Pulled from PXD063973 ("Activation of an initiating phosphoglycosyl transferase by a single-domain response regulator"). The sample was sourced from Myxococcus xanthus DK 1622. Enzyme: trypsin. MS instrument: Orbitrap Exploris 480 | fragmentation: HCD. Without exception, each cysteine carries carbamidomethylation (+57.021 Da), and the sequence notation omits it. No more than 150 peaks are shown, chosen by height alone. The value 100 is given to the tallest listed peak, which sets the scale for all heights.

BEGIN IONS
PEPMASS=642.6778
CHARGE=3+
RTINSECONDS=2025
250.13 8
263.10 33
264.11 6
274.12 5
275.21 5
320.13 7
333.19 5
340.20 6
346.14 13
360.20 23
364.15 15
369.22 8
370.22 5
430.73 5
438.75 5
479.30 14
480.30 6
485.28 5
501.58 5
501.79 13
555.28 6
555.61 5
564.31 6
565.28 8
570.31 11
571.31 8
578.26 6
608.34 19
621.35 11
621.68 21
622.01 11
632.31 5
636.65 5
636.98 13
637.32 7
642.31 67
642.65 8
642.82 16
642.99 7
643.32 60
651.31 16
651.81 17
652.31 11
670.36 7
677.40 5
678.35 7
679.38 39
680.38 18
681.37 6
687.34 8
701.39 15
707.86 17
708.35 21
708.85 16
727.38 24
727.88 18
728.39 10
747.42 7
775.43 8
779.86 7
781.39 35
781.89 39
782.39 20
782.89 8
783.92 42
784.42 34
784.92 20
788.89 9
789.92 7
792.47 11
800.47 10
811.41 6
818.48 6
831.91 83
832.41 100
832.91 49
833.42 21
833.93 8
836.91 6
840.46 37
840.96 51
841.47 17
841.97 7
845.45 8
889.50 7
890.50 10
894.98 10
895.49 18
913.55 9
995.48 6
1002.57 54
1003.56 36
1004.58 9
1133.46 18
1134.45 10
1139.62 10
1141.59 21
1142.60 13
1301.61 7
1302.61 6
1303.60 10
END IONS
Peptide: M(+15.99)VILNAEHPDILEFIR (prob. 0.99)
Modified residues: oxidation on M1
Chemical formula: C87H140N22O25S
Theoretical neutral mass: 1925.0081 Da
Bond coverage: 8 of 15
Protein match: Vitamin B12-dependent ribonucleotide reductase (MXAN_2925, Q1D887)
Location: 243-258
Species: Myxococcus xanthus
Residues the ladder does not order: M1-V2, A6-E7, P9-I11, E13-R16
Peaks accounted for:
360.20 b3
501.79 y8 2+
564.31 y4
570.31 y9 2+
621.35 p-CH4SO 3+
621.68 p-CH4SO 3+ isotope
622.01 p-CH4SO 3+ 2nd isotope
670.36 y11 2+
677.40 y5
727.38 y12 2+
727.88 y12 2+ isotope
783.92 y13 2+
784.42 y13 2+ isotope
784.92 y13 2+ 2nd isotope
811.41 b14-NH3 2+
840.46 y14 2+
840.96 y14 2+ isotope
841.47 y14 2+ 2nd isotope
841.97 y14 2+ 3rd isotope
1002.57 y8
1139.62 y9